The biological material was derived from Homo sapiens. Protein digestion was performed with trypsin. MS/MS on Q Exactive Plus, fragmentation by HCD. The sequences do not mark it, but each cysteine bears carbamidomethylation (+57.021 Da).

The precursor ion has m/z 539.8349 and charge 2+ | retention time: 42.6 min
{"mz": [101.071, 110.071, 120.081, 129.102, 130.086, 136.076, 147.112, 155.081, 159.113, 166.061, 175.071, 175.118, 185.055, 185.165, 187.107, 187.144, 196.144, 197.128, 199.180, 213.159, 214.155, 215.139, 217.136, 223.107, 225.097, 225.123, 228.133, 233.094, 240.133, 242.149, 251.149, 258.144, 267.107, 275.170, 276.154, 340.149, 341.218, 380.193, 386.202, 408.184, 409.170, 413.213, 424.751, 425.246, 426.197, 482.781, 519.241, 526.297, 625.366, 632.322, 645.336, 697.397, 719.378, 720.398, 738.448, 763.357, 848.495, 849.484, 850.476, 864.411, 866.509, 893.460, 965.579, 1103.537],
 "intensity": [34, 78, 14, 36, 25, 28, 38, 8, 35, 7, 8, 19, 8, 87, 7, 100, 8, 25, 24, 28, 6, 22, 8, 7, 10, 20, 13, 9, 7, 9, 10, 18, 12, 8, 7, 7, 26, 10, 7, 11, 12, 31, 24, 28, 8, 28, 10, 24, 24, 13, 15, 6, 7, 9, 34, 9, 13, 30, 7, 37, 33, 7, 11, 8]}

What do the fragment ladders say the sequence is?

Precursor at m/z 539.8349 and 2+, hence neutral mass 1077.655 Da.

y series read C-terminus first; origin at water plus a proton (19.018):
y1 147.112: +128.094 = K
y2 276.154: +129.042 = E
y3 413.213: +137.059 = H
y4 526.297: +113.084 = L/I
y5 625.366: +99.069 = V
y6 738.448: +113.082 = L/I
y7 866.509: +128.061 = Q
y8 965.579: +99.070 = V
Between the last y ion and the whole peptide (MH+): 113.08 = L/I

b ions: N-terminus first, starting mass one proton (1.007):
b2 213.159: +212.152 = possibly L/I + V (order not shown)
b3 341.218: +128.059 = Q

The peptide that matches is IVQLVLHEK, with a calculated mass of 1077.655 Da. The steps do not tell L from I, so the letters chosen there are not shown by the ladders.

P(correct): 99%
Fragment matches: y1 (147.112); y2 (276.154); y3 (413.213); y4 (526.297); y5 (625.366); y6 (738.448); y7 (866.509); y8 (965.579); b2 (213.159); b3 (341.218); y1-H2O (129.102); y1-NH3 (130.086); y2-H2O (258.144); y7-H2O (848.495); y7-NH3 (849.484); y7-H2O²⁺ (424.751); y7-NH3²⁺ (425.246); a2 (185.165); internal QL-CO (214.155); internal VQ (228.133); internal QL (242.149); internal LH (251.149); internal HE (267.107); internal LHE (380.193); imm Q (101.071); imm H (110.071)